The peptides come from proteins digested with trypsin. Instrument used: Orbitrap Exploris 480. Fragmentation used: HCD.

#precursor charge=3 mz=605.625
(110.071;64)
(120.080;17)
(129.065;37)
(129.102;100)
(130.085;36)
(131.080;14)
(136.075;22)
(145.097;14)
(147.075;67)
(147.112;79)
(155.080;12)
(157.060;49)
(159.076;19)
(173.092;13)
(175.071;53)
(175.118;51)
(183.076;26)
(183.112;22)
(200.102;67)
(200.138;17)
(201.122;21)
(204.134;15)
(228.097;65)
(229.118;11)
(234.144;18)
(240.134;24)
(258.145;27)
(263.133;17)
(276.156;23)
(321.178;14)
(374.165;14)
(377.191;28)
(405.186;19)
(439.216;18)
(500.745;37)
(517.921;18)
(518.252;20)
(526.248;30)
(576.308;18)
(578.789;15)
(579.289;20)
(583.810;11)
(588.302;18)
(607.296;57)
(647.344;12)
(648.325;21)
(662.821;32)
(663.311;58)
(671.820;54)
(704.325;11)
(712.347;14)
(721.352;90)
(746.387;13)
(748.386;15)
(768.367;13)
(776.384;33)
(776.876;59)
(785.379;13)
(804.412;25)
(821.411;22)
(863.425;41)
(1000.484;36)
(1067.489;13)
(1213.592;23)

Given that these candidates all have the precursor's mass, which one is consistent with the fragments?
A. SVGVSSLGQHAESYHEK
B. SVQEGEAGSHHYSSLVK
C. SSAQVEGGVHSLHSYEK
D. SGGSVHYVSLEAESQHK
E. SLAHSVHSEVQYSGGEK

Option: C; peptide: SSAQVEGGVHSLHSYEK. The number of matched b and y ions is 3 for A, 1 for B, 17 for C, 1 for D and 5 for E.

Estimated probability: 99%
Assigned peaks: 147.112: y(1)+; 276.156: y(2)+; 439.216: y(3)+; 526.248: y(4)+; 663.311: y(5)+; 776.384: y(6)+; 863.425: y(7)+; 1000.484: y(8)+; 500.745: y(8)++; 578.789: y(10)++; 1213.592: y(11)+; 607.296: y(11)++; 671.820: y(12)++; 721.352: y(13)++; 785.379: y(14)++; 175.071: b(2)+; 374.165: b(4)+; 129.102: y(1)-H2O+; 130.085: y(1)-NH3+; 258.145: y(2)-H2O+; 662.821: y(12)-H2O++; 712.347: y(13)-H2O++; 776.876: y(14)-NH3++; 157.060: b(2)-H2O+; 228.097: b(3)-H2O+; 147.075: a(2)+; 131.080: int. SA-CO; 159.076: int. SA; 183.112: int. SL-H2O; 200.102: int. AQ; 201.122: int. SL; 229.118: int. VE; 110.071: imm H; 136.075: imm Y; 579.289: y(10)++ isotope